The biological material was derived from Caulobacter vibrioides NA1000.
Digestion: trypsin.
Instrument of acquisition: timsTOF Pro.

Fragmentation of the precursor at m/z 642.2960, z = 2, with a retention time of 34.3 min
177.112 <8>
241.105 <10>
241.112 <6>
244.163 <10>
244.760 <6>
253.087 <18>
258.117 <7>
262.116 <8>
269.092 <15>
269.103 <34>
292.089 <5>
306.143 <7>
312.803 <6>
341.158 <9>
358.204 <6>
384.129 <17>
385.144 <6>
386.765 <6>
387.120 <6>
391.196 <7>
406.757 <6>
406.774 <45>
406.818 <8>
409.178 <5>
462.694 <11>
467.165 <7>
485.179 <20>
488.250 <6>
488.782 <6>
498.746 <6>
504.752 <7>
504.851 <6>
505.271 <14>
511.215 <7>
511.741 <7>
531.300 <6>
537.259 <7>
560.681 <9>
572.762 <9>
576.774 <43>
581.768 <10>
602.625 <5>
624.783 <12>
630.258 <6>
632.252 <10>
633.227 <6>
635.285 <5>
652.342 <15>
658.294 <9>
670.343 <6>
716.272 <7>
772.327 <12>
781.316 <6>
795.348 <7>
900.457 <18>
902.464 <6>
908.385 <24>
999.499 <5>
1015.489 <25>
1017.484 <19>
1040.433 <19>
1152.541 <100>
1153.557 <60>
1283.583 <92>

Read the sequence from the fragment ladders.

A neutral mass of 1282.577 Da follows from the precursor at m/z 642.2960 with charge 2+.

Take water plus a proton (19.018) as the start and read the y series from the C-terminus:
y2 244.163: +225.145 = perhaps K + P (order unknown)
y3 358.204: +114.041 = N
y4 505.271: +147.067 = F
y5 652.342: +147.071 = F
y7 900.457: +248.115 = perhaps F + T (order unknown)
y8 1015.489: +115.032 = D
y9 1152.541: +137.052 = H
The gap from the last y ion to the whole peptide (MH+) is 131.04, which corresponds to M

Series: b; read from: N-terminus; start: a proton (1.007):
b2 269.103: +268.096 = perhaps H + M (order unknown)
b3 384.129: +115.026 = D
b4 485.179: +101.050 = T
b5 632.252: +147.073 = F
b(n) 1040.433: +408.181 = residues not identified by this step
MH+ minus water minus the last b ion: 225.14 = perhaps K + P (order unknown)

What the steps support is MHDTFFFN[225.145]; they leave the rest open.

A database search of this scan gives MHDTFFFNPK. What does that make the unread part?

The gap of 225.145 is PK, calculated 225.148.
Calculated mass 1282.580 Da; observed 1282.577 Da.

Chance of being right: 99%
Matched peaks: 241.112 a2, 244.163 y2, 262.116 FN internal, 269.103 b2, 358.204 y3, 384.129 b3, 467.165 b4-H2O, 485.179 b4, 488.250 y4-NH3, 505.271 y4, 511.215 DTFF internal, 576.774 y9++, 632.252 b5, 652.342 y5, 900.457 y7, 908.385 b7-H2O, 1015.489 y8, 1040.433 b8, 1152.541 y9, 1283.583 parent